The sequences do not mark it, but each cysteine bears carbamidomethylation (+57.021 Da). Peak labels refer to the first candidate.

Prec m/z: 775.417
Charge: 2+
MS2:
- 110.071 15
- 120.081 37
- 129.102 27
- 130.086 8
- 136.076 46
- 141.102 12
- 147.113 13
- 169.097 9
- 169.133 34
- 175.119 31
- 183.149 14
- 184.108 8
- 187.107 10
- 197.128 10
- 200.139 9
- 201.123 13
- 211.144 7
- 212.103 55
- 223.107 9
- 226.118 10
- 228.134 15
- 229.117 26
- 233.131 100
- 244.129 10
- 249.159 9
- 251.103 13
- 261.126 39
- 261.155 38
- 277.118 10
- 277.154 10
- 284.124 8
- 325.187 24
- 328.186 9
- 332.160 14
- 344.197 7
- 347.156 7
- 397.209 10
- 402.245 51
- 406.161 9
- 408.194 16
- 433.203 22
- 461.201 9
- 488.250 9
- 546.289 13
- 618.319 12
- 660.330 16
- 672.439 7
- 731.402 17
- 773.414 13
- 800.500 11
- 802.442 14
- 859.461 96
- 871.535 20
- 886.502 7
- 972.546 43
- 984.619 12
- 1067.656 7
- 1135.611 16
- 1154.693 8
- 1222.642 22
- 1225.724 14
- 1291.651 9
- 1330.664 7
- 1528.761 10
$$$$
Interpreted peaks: 175.119 [y1 +R] | 402.245 [y4 +AGV] | 618.319 [y6 +TD] | 731.402 [y7 +L] | 802.442 [y8 +A] | 859.461 [y9 +G] | 972.546 [y10 +L] | 1135.611 [y11 +Y] | 1222.642 [y12 +S] | 229.117 [b2 +LD] | 328.186 [b3 +V] | 397.209 [b4-H2O] | 201.123 [a2] | 228.134 [internal AGV] | 136.076 [imm. Y]
Call: LDVSYLGALTDAGVR [high, 99%]
Elemental formula: C68H112N18O23 | Order not fixed by the main ion series: L1-D2, T10-D11, A12-V14

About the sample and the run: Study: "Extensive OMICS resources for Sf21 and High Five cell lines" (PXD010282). Species listed for the study: Spodoptera frugiperda and Trichoplusia ni. The sample: strain: Sf21; material: cells; extract: tryptic peptides, high pH reversed-phase prefractionated; method: MaxQuant Andromeda peak list, HCD FTMS. Digest: trypsin. Charge deconvolution was applied to those fragments whose charge was readable.